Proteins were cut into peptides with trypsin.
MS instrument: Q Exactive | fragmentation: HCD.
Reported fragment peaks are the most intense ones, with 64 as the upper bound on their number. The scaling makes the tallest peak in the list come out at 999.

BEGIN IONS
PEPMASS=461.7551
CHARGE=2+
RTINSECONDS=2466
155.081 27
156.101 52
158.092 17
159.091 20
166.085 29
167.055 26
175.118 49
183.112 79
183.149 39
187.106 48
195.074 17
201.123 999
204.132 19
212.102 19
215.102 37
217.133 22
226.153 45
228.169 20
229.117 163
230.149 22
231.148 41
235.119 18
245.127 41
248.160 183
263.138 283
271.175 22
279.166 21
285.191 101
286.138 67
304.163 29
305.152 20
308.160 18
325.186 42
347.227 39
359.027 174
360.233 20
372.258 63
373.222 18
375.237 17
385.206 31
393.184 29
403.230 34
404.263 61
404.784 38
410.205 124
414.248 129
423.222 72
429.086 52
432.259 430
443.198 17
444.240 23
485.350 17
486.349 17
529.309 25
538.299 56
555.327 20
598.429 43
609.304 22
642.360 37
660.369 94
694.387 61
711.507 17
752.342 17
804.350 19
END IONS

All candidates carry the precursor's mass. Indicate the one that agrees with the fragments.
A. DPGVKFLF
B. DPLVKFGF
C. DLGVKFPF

C, namely DLGVKFPF.

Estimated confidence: 0.99
Peak identities:
| m/z | ion |
|---|---|
| 166.085 | y1 |
| 263.138 | y2 |
| 410.205 | y3 |
| 538.299 | y4 |
| 694.387 | y6 |
| 229.117 | b2 |
| 286.138 | b3 |
| 385.206 | b4 |
| 660.369 | b6 |
| 245.127 | y2-H2O |
| 642.360 | b6-H2O |
| 201.123 | a2 |
| 228.169 | internal VK |
| 285.191 | internal GVK |
| 373.222 | internal KFP |
| 375.237 | internal VKF |
| 432.259 | internal GVKF |